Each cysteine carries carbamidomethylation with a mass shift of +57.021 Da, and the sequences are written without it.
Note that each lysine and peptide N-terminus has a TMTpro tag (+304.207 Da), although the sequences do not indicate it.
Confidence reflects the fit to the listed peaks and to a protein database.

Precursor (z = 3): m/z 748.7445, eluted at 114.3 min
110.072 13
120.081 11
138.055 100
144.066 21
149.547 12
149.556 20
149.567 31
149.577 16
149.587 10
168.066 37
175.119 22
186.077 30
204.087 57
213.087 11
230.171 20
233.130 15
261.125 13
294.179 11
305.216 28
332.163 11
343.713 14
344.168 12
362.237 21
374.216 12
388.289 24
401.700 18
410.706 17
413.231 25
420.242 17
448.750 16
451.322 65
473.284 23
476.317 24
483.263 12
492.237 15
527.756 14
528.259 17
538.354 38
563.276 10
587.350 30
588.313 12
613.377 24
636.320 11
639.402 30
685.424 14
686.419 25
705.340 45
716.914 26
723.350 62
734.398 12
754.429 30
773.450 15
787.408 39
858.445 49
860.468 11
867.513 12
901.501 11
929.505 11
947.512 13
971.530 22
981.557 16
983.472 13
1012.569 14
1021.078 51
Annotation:
* 451.322 = y1
* 538.354 = y2
* 639.402 = y3
* 754.429 = y4
* 867.513 = y5
* 981.557 = y6
* 362.237 = b1
* 587.350 = b3
* 686.419 = b4
* 773.450 = b5
* 947.512 = b7
* 929.505 = b7-H2O
* 138.055 = oxonium HexNAc fragment
* 144.066 = oxonium HexNAc fragment
* 168.066 = oxonium HexNAc-2H2O
* 186.077 = oxonium HexNAc-H2O
* 204.087 = oxonium HexNAc
* 1021.078 = Y0^2+
* 305.216 = whole tag
Assignment: GPQVSSSLNLDTSK plus O-linked sugar of composition HexNAc1 (+203.079 Da), site not determined
How sure: probable

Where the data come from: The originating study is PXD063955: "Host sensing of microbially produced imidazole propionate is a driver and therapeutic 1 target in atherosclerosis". Species sampled: Mus musculus. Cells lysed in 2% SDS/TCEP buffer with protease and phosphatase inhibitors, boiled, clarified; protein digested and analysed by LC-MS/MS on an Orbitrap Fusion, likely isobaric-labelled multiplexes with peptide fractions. The peptides come from proteins digested with trypsin. Fragmentation was carried out by HCD, with Orbitrap Fusion as the instrument.